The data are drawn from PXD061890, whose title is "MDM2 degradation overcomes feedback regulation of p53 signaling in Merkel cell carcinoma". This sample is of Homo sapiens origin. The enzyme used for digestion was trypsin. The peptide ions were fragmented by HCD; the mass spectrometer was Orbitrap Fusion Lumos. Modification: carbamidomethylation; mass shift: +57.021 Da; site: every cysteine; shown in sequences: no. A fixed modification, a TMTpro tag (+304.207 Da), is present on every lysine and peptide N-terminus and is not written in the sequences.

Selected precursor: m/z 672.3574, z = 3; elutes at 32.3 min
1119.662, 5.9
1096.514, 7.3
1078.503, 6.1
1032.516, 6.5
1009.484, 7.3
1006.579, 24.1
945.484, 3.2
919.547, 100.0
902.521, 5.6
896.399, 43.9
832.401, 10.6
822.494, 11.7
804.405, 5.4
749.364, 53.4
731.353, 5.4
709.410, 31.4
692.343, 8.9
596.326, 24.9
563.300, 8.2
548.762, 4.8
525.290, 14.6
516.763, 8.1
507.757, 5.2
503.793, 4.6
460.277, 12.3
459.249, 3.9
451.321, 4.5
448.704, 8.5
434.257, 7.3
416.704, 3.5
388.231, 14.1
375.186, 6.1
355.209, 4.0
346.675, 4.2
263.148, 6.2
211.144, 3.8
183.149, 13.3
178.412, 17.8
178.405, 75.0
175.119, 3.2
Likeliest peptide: EEEGM[Oxidation]LSPILAHGGVR
Reliability: firm
Calculated mass: 2014.0478 Da
Mass error: +1.3 ppm
Explained intensity: 75%
Taxon: Homo sapiens
Fragment matches:
- y1, 175.119
- y4, 388.231
- y5, 525.290
- y5++, 263.148
- y6, 596.326
- y7, 709.410
- y7++, 355.209
- y8, 822.494
- y9, 919.547
- y9++, 460.277
- y10, 1006.579
- y10++, 503.793
- y11, 1119.662
- b1, 434.257
- b2, 563.300
- b3, 692.343
- b4, 749.364
- b5, 896.399
- b6, 1009.484
- b7, 1096.514
- y9-NH3, 902.521
- b4-H2O, 731.353
- b5-CH4SO, 832.401
- b6-CH4SO, 945.484
- b7-CH4SO, 1032.516
- b7-H2O, 1078.503
- int PI-CO, 183.149
- int PI, 211.144